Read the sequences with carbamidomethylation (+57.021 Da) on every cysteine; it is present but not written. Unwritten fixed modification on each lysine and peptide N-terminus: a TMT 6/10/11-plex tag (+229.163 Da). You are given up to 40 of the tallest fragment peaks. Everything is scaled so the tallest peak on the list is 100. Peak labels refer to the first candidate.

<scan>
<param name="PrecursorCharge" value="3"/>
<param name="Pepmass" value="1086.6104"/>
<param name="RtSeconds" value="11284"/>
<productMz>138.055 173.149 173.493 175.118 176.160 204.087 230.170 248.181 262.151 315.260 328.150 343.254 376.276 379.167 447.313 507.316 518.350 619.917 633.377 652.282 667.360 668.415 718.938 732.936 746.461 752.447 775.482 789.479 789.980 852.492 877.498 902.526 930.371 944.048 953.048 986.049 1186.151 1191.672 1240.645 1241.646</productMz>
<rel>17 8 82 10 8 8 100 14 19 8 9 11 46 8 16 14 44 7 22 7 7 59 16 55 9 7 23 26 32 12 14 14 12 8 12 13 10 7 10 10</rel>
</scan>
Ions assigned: tag ion (230.17), PET internal (328.15), y1 (376.28), y2 (447.31), y3 (518.35), y4 (633.38), b5(2+) (668.42), b6(2+) (732.94), y5 (746.46), b7(2+) (789.48), b7(2+) isotope (789.98), y6 (877.50), b9(2+) (902.53), b10-H2O(2+) (944.05), b10(2+) (953.05), y9 (1240.65), y9 isotope (1241.65)
Likeliest peptide: FKKEDEIPETISFEMLDAAK 99%
Calculated monoisotopic mass: 3256.8076 Da | Error: +0.5 ppm | Share of listed intensity explained: 60% | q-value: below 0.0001 | Order taken from the database: F1-D5, P8-E9, S12-E14

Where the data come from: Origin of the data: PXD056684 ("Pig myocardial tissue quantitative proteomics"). This one is from Sus scrofa domesticus. Sample details: strain: Large White; material: myocardial tissue. Protease for the digest: trypsin. Fragmentation by HCD; spectra measured on Orbitrap Fusion.